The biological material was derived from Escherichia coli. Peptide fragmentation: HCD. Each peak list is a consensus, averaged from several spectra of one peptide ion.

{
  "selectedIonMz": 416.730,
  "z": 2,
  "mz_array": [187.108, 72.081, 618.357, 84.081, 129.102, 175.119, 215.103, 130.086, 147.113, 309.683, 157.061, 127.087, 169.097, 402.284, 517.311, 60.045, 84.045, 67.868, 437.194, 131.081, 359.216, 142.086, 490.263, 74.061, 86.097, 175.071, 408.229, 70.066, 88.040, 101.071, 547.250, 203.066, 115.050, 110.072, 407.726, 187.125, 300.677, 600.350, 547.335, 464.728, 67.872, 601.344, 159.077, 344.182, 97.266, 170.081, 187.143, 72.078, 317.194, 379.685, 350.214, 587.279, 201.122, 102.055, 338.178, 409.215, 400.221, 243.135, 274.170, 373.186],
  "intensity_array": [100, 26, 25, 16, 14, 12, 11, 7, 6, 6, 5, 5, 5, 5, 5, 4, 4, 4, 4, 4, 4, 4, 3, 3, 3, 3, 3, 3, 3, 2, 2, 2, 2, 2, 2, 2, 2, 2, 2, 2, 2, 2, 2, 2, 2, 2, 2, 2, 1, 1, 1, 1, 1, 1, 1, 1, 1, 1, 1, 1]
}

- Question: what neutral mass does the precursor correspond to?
  Take the m/z, subtract 1.00728, multiply what remains by 2, and you get 831.445 Da.

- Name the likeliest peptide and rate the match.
  - DVTDRVK, probability 99%

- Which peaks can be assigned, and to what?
  187.11 -> a2+; 72.08 -> V immonium; 618.36 -> y5+; 84.08 -> K-NH3 immonium; 129.10 -> y1-H2O+; 215.10 -> b2+; 130.09 -> y1-NH3+; 147.11 -> y1+; 309.68 -> y5++; 402.28 -> y3+; 517.31 -> y4+; 359.22 -> y6++; 74.06 -> T immonium; 88.04 -> a1+; 407.73 -> prec-H2O++; 300.68 -> y5-H2O++; 600.35 -> y5-H2O+; 350.21 -> y6-H2O++; 587.28 -> b5+; 201.12 -> int VT; 373.19 -> int TDR

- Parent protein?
  Alanine--tRNA ligase (alaS, P00957), residues 821 to 827.

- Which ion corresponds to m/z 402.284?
  m/z 402.284 is identified as y3+, representing the last 3 residues (RVK), charge 1+.